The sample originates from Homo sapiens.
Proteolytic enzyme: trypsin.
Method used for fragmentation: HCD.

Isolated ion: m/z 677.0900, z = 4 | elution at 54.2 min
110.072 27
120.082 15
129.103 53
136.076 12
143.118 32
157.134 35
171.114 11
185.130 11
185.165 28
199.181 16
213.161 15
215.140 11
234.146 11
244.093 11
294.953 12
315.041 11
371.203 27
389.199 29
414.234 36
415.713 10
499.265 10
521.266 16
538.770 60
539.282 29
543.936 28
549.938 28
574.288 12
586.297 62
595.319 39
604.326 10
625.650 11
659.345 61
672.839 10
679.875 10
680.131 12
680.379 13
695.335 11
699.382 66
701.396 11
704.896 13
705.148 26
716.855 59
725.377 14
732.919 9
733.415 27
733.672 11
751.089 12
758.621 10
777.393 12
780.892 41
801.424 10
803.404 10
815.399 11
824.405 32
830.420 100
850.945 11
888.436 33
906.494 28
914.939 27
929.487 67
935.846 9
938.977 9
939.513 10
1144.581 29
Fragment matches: 110.072 (H immonium), 129.103 (y1-H2O), 143.118 (a2), 157.134 (internal-AL-CO), 171.114 (b2), 185.130 (internal-AL), 234.146 (y2), 244.093 (internal-QD), 371.203 (y3), 389.199 (b7^2), 414.234 (b4), 415.713 (y7^2), 499.265 (y4), 538.770 (b10^2), 549.938 (b15^3), 586.297 (y5), 595.319 (b11^2), 625.650 (b17^3), 659.345 (b12^2), 699.382 (y6), 716.855 (b13^2), 777.393 (b7), 780.892 (b14^2), 815.399 (b15-H2O^2), 824.405 (b15^2), 830.420 (y7), 888.436 (b16^2), 914.939 (y16^2), 929.487 (y8), 1144.581 (y10)
Candidates, best first:
  GLKDPEHVEALQDQSQVMLSQHSK as its M+1 isotope (fairly high)
Calculated monoisotopic mass: 2703.3286 Da | Intensity explained: 68% | Bonds covered: 17 of 23 | Observed mass: 2704.331 Da (M+1 peak)